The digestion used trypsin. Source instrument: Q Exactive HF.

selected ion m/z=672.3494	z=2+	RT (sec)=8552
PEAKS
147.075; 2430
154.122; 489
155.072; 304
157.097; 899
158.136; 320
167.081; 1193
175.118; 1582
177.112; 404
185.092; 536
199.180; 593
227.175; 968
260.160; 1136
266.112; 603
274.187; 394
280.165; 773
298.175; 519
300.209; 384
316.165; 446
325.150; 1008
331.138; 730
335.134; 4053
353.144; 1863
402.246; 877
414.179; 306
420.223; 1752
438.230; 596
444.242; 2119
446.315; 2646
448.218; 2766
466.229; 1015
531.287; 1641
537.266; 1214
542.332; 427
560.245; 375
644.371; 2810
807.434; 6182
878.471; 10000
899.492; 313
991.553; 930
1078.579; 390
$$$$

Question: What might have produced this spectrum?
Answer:
- [-17.0265]-QGPSLAYLEQVR	firm, 99%

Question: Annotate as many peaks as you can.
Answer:
175.12 y1
274.19 y2
402.25 y3
531.29 y4
644.37 y5
807.43 y6
878.47 y7
991.55 y8
1078.58 y9
266.11 b3
353.14 b4
466.23 b5
537.27 b6
335.13 b4-H2O
448.22 b5-H2O
325.15 a4
157.10 internal PS-CO
167.08 internal PS-H2O
185.09 internal PS
280.17 internal PSL-H2O
298.18 internal PSL

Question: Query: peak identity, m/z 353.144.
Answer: m/z 353.144 is identified as b4, representing the first 4 residues (QGPS), charge 1+.

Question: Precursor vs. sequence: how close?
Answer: The mass error is -2.9 ppm, as the calculated m/z is 672.3513.

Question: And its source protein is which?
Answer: Nucleolar GTP-binding protein 1 (CHLRE_10g459500v5, A0A2K3DBT0), residues 145 to 156.

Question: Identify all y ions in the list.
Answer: y1, y2, y3, y4, y5, y6, y7, y8 and y9.